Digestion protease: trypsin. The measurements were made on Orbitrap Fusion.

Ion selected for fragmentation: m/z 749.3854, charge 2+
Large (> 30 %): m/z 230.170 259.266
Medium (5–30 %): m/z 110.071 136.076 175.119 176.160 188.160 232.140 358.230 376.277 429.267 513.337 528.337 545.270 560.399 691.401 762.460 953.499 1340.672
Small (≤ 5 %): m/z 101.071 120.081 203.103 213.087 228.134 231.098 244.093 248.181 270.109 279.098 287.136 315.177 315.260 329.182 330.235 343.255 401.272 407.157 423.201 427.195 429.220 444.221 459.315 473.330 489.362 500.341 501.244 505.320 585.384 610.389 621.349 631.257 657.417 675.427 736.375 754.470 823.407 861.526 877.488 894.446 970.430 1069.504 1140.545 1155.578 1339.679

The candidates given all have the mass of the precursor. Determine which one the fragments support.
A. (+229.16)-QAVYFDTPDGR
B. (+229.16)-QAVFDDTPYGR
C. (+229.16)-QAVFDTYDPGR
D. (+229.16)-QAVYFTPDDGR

Choice A, (+229.16)-QAVYFDTPDGR. Matched fragment ions of the b and y series: 12 for A, 8 for B, 9 for C and 9 for D.

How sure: high, 90%
Assignments: y1 175.119, y2 232.140, y4 444.221, y5 545.270, y8 970.430, y9 1069.504, y10 1140.545, b1 358.230, b2 429.267, b3 528.337, b4 691.401, b6 953.499, y4-NH3 427.195, a1 330.235, a2 401.272, a3 500.341, int. PDG 270.109, immonium Q 101.071, immonium F 120.081, immonium Y 136.076, whole tag 230.170